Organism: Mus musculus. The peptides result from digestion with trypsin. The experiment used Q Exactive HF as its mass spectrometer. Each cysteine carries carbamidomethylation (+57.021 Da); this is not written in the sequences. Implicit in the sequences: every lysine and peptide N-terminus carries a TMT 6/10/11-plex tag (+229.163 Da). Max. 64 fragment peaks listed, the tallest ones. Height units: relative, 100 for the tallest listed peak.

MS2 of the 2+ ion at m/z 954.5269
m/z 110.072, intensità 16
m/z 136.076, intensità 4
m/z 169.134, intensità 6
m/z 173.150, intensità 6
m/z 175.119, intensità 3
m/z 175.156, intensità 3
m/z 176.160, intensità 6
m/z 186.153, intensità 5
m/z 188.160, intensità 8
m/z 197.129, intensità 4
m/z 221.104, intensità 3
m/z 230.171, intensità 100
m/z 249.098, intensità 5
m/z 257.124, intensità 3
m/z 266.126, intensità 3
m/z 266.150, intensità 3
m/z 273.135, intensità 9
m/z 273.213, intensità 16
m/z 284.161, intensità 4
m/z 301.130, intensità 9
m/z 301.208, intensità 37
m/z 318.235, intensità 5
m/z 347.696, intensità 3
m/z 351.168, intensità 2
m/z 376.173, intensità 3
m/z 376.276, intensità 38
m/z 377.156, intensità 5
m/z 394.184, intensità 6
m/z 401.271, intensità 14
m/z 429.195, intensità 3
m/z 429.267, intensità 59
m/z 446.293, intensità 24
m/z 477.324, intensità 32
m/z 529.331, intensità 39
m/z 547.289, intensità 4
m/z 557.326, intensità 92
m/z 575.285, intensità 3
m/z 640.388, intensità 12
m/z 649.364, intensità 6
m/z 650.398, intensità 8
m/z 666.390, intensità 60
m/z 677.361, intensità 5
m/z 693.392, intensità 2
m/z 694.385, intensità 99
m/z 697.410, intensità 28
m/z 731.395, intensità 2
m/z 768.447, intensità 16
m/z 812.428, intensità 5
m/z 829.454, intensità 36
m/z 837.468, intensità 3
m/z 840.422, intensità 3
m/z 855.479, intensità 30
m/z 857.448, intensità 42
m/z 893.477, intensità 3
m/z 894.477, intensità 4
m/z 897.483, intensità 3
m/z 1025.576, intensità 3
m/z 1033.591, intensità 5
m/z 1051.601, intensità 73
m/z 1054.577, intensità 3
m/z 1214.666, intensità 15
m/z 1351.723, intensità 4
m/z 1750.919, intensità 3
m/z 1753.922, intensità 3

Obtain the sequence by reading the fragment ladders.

The uncharged mass of the precursor at m/z 954.5269 (2+) is 1907.039 Da.

y ladder from the C-terminus, baseline water + proton = 19.018:
y1 376.276: +357.258 = K(+229.16)
y2 477.324: +101.048 = T
y3 640.388: +163.064 = Y
y4 697.410: +57.022 = G
y5 768.447: +71.037 = A
y6 855.479: +87.032 = S
y8 1051.601: +196.122 = possibly P + V
y9 1214.666: +163.065 = Y
y10 1351.723: +137.057 = H
From the final y ion to the whole peptide (MH+): 556.32 = an unassigned stretch

Reading from the N-terminal end, the b series starts at a proton (1.007):
b1 301.208: +300.201 = A with the terminal +229.16
b2 429.267: +128.059 = Q
b3 557.326: +128.059 = Q
b4 694.385: +137.059 = H
b5 857.448: +163.063 = Y

Reading, N- to C-terminus: AQQHY{196.122}SAGYTK (unresolved stretches are given as masses).

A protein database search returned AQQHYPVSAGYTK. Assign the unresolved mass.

196.122: PV, 196.121 by calculation
Whole peptide: calculated 1907.031 Da, measured 1907.039.

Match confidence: 99%
Peak assignments:
ion	m/z
imm H	110.072
imm Y	136.076
int PV-CO	169.134
int PV	197.129
cleaved tag	230.171
int QQ	257.124
int QH	266.126
int PVS-H2O	266.150
int HY-CO	273.135
a1	273.213
int PVS	284.161
int HY	301.130
b1	301.208
y1	376.276
int QQH	394.184
a2	401.271
b2	429.267
y2	477.324
a3	529.331
b3	557.326
int PVSAGY	575.285
y3	640.388
a4	666.390
b4-NH3	677.361
b4	694.385
y4	697.410
y11-H2O(2+)	731.395
y5	768.447
a5	829.454
y6-H2O	837.468
b5-NH3	840.422
y6	855.479
b5	857.448
y8-H2O	1033.591
y8	1051.601
y9	1214.666
y10	1351.723